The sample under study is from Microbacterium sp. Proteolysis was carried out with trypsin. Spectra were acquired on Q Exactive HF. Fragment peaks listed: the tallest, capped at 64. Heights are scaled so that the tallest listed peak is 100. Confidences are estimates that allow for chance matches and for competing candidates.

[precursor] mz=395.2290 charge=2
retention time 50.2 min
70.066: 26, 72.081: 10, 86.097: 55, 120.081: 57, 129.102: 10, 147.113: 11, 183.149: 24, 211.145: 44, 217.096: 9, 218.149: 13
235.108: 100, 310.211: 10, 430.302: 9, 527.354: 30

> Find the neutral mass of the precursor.
788.443 Da. Working: subtract the proton mass 1.00728 from the m/z, then multiply by 2.

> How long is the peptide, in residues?
7 residues long.

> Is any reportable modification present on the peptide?
No modifications to list.

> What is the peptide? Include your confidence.
DFPLVAK [98%]

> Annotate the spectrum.
m/z 147.113: y1
m/z 218.149: y2
m/z 430.302: y4
m/z 527.354: y5
m/z 129.102: y1-H2O
m/z 235.108: a2
m/z 183.149: internal-PL-CO
m/z 211.145: internal-PL
m/z 310.211: internal-PLV
m/z 70.066: Imm-P
m/z 72.081: Imm-V
m/z 86.097: Imm-L/I
m/z 120.081: Imm-F

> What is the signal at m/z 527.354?
The peak at m/z 527.354 is y5: the last 5 residues (PLVAK), charge 1+.

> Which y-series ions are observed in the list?
y1, y2, y4 and y5.

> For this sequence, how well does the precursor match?
We calculate m/z 395.2289, so the error is +0.3 ppm.